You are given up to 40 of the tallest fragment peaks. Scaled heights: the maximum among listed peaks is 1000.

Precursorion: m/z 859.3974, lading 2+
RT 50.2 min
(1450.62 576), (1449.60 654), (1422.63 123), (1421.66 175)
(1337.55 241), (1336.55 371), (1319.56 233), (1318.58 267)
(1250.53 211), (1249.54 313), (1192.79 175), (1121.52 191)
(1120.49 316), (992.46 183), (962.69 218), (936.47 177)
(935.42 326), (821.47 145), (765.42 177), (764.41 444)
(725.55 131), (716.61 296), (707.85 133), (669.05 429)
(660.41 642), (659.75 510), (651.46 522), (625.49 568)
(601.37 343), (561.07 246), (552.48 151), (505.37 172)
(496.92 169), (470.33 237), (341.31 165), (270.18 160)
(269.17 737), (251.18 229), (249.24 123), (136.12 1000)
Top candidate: RLAEMYGNGQESLYS
Certainty: 99%
Modifications: none
Calculated monoisotopic mass: 1716.7777 Da
Error: +1.5 ppm
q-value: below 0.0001
Protein match: Cadherin-7 (Cdh7, Q8BM92)
Neutral mass: 1716.780 Da
Residues the ladder does not order: R1-L2, Y14-S15
Fragment annotation: [(269.17, "y2"), (270.18, "b2"), (341.31, "b3"), (470.33, "b4"), (601.37, "b5"), (764.41, "b6"), (821.47, "b7"), (935.42, "b8"), (992.46, "b9"), (496.92, "b9^2"), (1120.49, "b10"), (1249.54, "b11"), (625.49, "b11^2"), (1336.55, "b12"), (669.05, "b12^2"), (1449.60, "b13"), (725.55, "b13^2"), (251.18, "y2-H2O"), (1318.58, "b12-H2O"), (1421.66, "a13"), (136.12, "imm Y"), (765.42, "b6 isotope"), (936.47, "b8 isotope"), (1121.52, "b10 isotope"), (1250.53, "b11 isotope"), (1337.55, "b12 isotope"), (1450.62, "b13 isotope")]

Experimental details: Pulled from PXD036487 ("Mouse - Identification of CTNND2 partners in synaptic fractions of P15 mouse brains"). Origin (species): Mus musculus. The digesting enzyme was trypsin. Spectra from Orbitrap Fusion, fragmentation method HCD. MS2 resolution: low (0.5 m/z tolerance).